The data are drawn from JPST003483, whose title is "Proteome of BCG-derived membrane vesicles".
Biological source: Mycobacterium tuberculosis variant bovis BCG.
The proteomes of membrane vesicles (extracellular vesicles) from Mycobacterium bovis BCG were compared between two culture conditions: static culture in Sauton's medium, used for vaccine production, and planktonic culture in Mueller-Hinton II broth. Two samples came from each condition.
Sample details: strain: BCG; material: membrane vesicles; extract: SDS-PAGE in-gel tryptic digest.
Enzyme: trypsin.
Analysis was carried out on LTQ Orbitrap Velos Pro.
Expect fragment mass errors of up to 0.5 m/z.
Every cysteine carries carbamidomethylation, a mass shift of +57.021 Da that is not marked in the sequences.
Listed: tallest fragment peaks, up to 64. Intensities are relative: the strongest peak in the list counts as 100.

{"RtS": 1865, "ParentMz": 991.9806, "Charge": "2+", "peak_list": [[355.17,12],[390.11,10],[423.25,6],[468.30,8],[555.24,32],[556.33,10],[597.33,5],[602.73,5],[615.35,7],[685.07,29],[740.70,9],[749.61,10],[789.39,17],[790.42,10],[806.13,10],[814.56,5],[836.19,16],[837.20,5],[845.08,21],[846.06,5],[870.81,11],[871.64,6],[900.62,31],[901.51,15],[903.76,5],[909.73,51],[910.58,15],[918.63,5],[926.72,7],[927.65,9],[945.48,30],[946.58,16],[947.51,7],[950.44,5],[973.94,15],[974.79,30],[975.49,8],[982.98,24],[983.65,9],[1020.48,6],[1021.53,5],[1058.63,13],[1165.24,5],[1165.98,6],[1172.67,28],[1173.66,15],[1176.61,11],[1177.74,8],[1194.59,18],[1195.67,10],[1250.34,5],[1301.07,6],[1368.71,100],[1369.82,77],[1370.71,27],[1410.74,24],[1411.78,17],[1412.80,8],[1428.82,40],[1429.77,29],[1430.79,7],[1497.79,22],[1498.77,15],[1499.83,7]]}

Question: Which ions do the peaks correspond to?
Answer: 555.24 y4; 789.39 y6; 945.48 y7; 1058.63 y8; 1172.67 y9; 1368.71 y11; 685.07 y11++; 1497.79 y12; 749.61 y12++; 806.13 y13++; 870.81 y14++; 927.65 y15++; 615.35 b5; 1194.59 b10; 1428.82 b12; 845.08 b14++; 909.73 b15++; 918.63 y15-H2O++; 355.17 b3-H2O; 468.30 b4-H2O; 597.33 b5-H2O; 1020.48 b9-H2O; 1176.61 b10-H2O; 1410.74 b12-H2O; 900.62 b15-H2O++; 982.98 prec-H2O++; 556.33 y4 isotope; 790.42 y6 isotope; 946.58 y7 isotope; 1173.66 y9 isotope; 1177.74 b10-H2O isotope; 1195.67 b10 isotope; 1369.82 y11 isotope; 1411.78 b12-H2O isotope; 1429.77 b12 isotope; 1498.77 y12 isotope

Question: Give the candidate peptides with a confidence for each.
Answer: ENEIEPVNIRPHPYEF
Estimated confidence: confident
Other possibilities: n/a

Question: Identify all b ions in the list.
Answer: b5, b10, b12, b14 and b15.

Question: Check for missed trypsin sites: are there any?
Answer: None.

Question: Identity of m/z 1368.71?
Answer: m/z 1368.71, ion y11, the last 11 residues (PVNIRPHPYEF), charge 1+.